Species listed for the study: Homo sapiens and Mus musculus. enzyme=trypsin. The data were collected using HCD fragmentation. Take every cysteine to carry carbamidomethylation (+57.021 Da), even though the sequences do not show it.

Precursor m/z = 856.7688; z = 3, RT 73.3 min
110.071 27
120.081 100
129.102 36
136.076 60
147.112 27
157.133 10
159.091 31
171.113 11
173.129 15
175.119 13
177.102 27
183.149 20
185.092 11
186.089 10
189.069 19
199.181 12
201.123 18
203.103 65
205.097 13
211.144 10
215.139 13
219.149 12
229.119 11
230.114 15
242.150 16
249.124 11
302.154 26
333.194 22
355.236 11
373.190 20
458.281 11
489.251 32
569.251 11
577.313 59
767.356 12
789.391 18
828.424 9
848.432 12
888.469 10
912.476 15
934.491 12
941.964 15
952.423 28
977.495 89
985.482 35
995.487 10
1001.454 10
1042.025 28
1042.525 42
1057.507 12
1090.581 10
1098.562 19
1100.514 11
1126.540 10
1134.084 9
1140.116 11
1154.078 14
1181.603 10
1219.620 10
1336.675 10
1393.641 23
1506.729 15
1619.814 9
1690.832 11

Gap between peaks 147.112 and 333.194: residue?
Difference 186.082, in line with tryptophan (W) (residue mass 186.079).

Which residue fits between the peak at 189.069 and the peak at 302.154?
Subtraction gives 113.085, which matches the residue mass of leucine or isoleucine (L/I) (113.084).

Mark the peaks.
120.081 [immonium F], 129.102 [y1-18], 136.076 [immonium Y], 147.112 [y1], 159.091 [immonium W], 189.069 [b2], 242.150 [internal GLA], 302.154 [b3], 333.194 [y2], 355.236 [internal GLAL], 373.190 [b4], 577.313 [y4], 789.391 [y6], 888.469 [y7], 941.964 [y15(2+)], 985.482 [y16(2+)], 1042.025 [y17(2+)], 1042.525 [y17(2+)+i], 1098.562 [y18(2+)], 1134.084 [y19(2+)], 1181.603 [y20-18(2+)]

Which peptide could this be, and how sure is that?
MGLALISGYNLFRDEVPDPFWK
Estimated confidence: high, 99%

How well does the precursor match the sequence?
Expected m/z 856.7700; deviation -1.4 ppm.

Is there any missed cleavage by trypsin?
n = 1; after R13.